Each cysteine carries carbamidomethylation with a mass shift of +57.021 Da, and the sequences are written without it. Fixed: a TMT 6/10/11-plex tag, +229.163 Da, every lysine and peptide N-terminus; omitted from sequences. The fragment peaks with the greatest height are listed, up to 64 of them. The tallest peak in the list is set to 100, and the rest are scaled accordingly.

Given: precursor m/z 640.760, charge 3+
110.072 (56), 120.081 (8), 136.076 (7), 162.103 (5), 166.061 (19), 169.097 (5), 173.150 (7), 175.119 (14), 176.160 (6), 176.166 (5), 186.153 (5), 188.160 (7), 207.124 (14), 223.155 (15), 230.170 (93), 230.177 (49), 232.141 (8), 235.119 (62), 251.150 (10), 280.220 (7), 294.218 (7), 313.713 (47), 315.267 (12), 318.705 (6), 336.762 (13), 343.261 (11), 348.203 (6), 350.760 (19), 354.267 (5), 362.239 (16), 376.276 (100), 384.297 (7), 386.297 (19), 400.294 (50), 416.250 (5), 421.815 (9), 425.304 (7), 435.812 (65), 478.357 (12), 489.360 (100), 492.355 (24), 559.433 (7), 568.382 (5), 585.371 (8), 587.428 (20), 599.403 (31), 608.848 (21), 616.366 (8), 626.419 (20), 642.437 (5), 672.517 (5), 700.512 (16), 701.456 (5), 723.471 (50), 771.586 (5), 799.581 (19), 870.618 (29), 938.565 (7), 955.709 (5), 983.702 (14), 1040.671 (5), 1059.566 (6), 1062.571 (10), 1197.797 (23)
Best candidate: KLVAIVDPHIK
ID confidence: 99%
Modifications: only the fixed ones
Calculated monoisotopic mass: 1919.2540 Da
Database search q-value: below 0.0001
Protein match: Neutral alpha-glucosidase AB (GANAB, Q14697)
Position in protein: 462-472
Species: Homo sapiens
Matched peaks:
376.276 → y1
489.360 → y2
626.419 → y3
313.713 → y3++
723.471 → y4
362.239 → y4++
587.428 → b1
294.218 → b1++
700.512 → b2
350.760 → b2++
799.581 → b3
400.294 → b3++
870.618 → b4
435.812 → b4++
983.702 → b5
492.355 → b5++
1197.797 → b7
599.403 → b7++
559.433 → a1
672.517 → a2
771.586 → a3
955.709 → a5
207.124 → int. PH-CO
223.155 → int. HI-CO
235.119 → int. PH
251.150 → int. HI
348.203 → int. PHI
110.072 → imm(H)
230.170 → intact tag

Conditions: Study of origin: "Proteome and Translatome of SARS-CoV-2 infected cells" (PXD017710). The specimen is from Homo sapiens. Human cells were infected with SARS-CoV-2 and their proteome and translatome were profiled at 2, 6, 10 and 24 hours after infection. Samples were multiplexed with TMT labelling, with a bridge channel of control sample, and the pooled multiplex was fractionated by high-pH reversed-phase chromatography. Digestion of the proteins employed trypsin. Spectra from Q Exactive HF, fragmentation method HCD.